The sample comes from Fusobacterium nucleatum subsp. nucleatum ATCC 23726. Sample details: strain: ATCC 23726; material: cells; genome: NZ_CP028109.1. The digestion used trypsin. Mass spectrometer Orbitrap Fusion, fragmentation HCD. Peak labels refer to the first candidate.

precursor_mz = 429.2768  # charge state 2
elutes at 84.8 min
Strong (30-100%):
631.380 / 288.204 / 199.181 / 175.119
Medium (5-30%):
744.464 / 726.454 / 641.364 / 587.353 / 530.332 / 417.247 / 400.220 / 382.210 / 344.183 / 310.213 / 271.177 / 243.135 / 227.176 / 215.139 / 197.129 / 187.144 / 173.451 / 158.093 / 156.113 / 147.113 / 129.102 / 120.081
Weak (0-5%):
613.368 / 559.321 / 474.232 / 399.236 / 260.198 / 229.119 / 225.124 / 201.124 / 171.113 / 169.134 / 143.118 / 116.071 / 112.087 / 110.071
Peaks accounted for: y1 = 175.12; y2 = 288.20; y3 = 417.25; y4 = 530.33; y5 = 631.38; y6 = 744.46; b2 = 227.18; y1-NH3 = 158.09; y2-NH3 = 271.18; y3-H2O = 399.24; y3-NH3 = 400.22; y5-H2O = 613.37; y6-H2O = 726.45; b3-H2O = 310.21; a2 = 199.18; int(LT-CO) = 187.14; int(LT-H2O) = 197.13; int(LT) = 215.14; int(LE-H2O) = 225.12; int(LE) = 243.14; int(TLE) = 344.18; imm. R-NH3 = 112.09
Possible identities:
1. LLTLELR, probability 0.99
Formula: C39H72N10O11; Calculated mass: 856.5382 Da; Explained intensity: 81%; Organism: Fusobacterium nucleatum; Observed mass: 856.539 Da; Order taken from the database: none